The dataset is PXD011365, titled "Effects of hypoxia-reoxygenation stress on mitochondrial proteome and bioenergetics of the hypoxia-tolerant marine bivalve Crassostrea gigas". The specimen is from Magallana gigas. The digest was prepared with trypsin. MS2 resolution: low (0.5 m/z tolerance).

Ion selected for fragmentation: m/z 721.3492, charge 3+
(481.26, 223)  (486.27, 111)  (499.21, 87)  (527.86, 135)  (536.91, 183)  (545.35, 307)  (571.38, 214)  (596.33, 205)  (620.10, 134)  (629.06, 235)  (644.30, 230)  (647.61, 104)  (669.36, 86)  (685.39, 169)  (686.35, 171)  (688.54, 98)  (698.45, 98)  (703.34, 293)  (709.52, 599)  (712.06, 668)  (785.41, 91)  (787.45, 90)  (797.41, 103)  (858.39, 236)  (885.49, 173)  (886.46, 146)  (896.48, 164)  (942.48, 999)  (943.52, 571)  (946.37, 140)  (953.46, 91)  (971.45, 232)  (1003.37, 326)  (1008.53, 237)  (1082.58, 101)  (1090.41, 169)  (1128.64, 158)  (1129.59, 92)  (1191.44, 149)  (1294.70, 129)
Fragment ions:
m/z 486.27: b_9++
m/z 527.86: b_10-H2O++
m/z 536.91: b_10++ or y_9-H2O++
m/z 545.35: y_9++
m/z 571.38: b_11-H2O++
m/z 596.33: y_10++
m/z 669.36: y_5
m/z 688.54: y_12++
m/z 787.45: b_7
m/z 858.39: b_8
m/z 946.37: y_7
m/z 953.46: b_9-H2O
m/z 971.45: b_9
m/z 1003.37: y_8
m/z 1008.53: b_18++
m/z 1090.41: y_9
m/z 1191.44: y_10
Assignment: LTEQMIAAITSGNYEEYTK - 0.90
Modified residues: none; Bonds covered: 8 of 18; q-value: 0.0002; Order not shown by the fragments: L1-A7, N13-Y14, E15-T18